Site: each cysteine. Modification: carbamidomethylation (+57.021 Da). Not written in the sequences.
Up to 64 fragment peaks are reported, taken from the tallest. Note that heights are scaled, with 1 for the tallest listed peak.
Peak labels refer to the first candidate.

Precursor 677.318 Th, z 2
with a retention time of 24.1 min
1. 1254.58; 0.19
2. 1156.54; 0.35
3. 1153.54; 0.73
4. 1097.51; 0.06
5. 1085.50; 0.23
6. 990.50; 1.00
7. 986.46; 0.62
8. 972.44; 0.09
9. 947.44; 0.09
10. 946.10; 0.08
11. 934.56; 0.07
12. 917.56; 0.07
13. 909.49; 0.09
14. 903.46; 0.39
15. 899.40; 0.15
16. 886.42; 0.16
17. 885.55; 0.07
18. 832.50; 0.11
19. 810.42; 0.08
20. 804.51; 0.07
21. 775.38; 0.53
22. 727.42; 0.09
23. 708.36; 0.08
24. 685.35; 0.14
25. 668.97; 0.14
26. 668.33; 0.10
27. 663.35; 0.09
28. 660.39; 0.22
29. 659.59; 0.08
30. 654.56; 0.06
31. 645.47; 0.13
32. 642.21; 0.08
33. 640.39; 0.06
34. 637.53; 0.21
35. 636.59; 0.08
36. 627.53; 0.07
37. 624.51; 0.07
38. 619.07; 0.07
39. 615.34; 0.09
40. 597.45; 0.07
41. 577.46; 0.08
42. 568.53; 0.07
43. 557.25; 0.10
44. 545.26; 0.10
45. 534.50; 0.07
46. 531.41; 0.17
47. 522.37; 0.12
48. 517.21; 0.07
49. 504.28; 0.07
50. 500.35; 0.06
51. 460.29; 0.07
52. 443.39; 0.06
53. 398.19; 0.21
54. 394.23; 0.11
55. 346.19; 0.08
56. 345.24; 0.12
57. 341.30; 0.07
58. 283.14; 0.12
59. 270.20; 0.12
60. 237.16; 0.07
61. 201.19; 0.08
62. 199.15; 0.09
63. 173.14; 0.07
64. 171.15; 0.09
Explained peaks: 345.24 -> y3 | 460.29 -> y4 | 531.41 -> y5 | 660.39 -> y6 | 775.38 -> y7 | 903.46 -> y8 | 990.50 -> y9 | 1153.54 -> y10 | 577.46 -> y10++ | 1254.58 -> y11 | 201.19 -> b2 | 885.55 -> y8-H2O | 886.42 -> y8-NH3 | 972.44 -> y9-H2O | 173.14 -> a2 | 668.33 -> prec-H2O++
Call: VTYSQDEADVAR
Reliability: very strong, 99%
Mods: none | Neutral mass: 1352.621 Da

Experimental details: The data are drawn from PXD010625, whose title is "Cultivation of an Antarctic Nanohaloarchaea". The study cultivates the Antarctic nanohaloarchaeon Candidatus Nanohaloarchaeum antarcticus and shows it depends on the haloarchaeal host Halorubrum lacusprofundi. Proteomics of an enrichment co-culture rich in the nanohaloarchaeon assessed its metabolic pathways and the very large SPEARE protein. Protein from one culture was separated by gel electrophoresis into molecular-weight slices, and each slice was analysed. The sample: run type: fraction series; organism: Candidatus Nanohaloarchaeum antarcticus with Halorubrum lacusprofundi (enrichment co-culture); material: cells (whole cell protein extract); extract: SDS-PAGE gel slice, in-gel trypsin digest; fraction: gel slice below 52 kDa. Digestion enzyme: trypsin. Measured on Orbitrap Fusion Lumos. The fragment scans are low resolution (about ±0.5 m/z).